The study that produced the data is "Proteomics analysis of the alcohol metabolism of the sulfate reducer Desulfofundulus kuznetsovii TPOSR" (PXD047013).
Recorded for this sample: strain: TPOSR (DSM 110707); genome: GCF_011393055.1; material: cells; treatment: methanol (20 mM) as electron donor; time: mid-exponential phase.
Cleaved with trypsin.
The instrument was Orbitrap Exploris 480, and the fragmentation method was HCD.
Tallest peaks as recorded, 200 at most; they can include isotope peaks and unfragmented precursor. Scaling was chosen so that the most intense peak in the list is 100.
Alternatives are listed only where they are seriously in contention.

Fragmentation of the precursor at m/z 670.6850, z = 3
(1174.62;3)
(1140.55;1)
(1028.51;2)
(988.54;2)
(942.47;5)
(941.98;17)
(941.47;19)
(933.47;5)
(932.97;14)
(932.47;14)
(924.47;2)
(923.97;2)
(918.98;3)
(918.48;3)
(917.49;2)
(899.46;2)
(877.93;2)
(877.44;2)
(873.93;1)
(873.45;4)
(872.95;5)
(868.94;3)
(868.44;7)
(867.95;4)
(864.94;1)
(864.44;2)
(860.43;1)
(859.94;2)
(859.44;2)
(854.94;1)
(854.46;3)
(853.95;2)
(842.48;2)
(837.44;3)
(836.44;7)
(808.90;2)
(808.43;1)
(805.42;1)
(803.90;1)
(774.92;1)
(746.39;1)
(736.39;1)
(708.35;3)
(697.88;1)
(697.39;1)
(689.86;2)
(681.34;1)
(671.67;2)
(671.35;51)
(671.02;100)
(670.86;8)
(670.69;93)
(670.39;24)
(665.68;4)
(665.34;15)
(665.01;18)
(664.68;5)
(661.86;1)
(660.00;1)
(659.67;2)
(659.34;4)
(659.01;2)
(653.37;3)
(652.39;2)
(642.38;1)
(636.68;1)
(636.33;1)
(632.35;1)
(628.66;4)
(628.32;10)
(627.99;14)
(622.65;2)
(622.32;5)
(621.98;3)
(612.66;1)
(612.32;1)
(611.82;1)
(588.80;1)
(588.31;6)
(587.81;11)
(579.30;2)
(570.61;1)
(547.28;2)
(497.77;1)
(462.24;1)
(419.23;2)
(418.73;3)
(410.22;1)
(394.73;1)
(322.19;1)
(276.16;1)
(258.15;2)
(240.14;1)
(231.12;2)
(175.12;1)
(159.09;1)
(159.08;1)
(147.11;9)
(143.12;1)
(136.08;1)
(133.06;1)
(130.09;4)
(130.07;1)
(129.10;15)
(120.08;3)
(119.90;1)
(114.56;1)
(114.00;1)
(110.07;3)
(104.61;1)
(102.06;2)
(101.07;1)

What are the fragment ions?
147.11: y1
276.16: y2
462.24: y3
632.35: y5
394.73: y6^2
917.49: y7
988.54: y8
1174.62: y9
587.81: y9^2
808.43: y13^2
872.95: y14^2
941.47: y15^2
627.99: y15^3
836.44: b7
418.73: b7^2
547.28: b9^2
689.86: b11^2
746.39: b12^2
774.92: b13^2
867.95: b14^2
932.47: b15^2
129.10: y1-18
130.09: y1-17
258.15: y2-18
130.07: y2-17^2
579.30: y9-17^2
864.44: y14-17^2
410.22: b7-17^2
681.34: b11-17^2
859.44: b14-17^2
923.97: b15-17^2
664.68: prec-18^3
665.01: prec-17^3
670.69: prec^3
102.06: Imm-E
110.07: Imm-H
159.09: Imm-W
419.23: b7^2 M+1
588.31: y9^2 M+1
628.32: y15^3 M+1
628.66: y15^3 M+2
665.34: prec-17^3 M+1
665.68: prec-17^3 M+2
671.02: prec^3 M+1
671.35: prec^3 M+2
837.44: b7 M+1
859.94: b14-17^2 M+1
860.43: b14-17^2 M+2
864.94: y14-17^2 M+1
873.45: y14^2 M+1
924.47: b15-17^2 M+1
932.97: b15^2 M+1
933.47: b15^2 M+2
941.98: y15^2 M+1
942.47: y15^2 M+2

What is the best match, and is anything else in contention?
KHERLGDWAERIGWEK
ID confidence: confident, 99%
Lower-ranked matches: nothing close